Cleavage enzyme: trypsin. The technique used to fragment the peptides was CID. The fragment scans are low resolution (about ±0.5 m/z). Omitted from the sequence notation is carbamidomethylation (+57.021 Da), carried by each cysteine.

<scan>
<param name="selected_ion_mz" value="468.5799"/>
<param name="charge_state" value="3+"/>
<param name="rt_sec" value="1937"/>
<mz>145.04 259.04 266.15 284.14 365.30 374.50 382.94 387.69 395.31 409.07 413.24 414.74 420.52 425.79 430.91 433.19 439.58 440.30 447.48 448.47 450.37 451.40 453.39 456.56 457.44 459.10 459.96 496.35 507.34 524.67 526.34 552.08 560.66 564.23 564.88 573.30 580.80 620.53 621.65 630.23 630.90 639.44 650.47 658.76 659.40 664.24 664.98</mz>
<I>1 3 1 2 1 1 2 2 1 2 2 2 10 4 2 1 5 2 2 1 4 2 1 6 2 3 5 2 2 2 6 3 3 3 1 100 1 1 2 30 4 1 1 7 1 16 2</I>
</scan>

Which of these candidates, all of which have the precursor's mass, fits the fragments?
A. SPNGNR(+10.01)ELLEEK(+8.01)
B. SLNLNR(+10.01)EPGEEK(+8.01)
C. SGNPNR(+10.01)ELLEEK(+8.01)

C

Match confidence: 99%
Labelled peaks: y9++ (573.30), y10++ (630.23), y10+++ (420.52), y11++ (658.76), y4 (526.34), b3 (259.04), y2 (284.14), b9++ (496.35)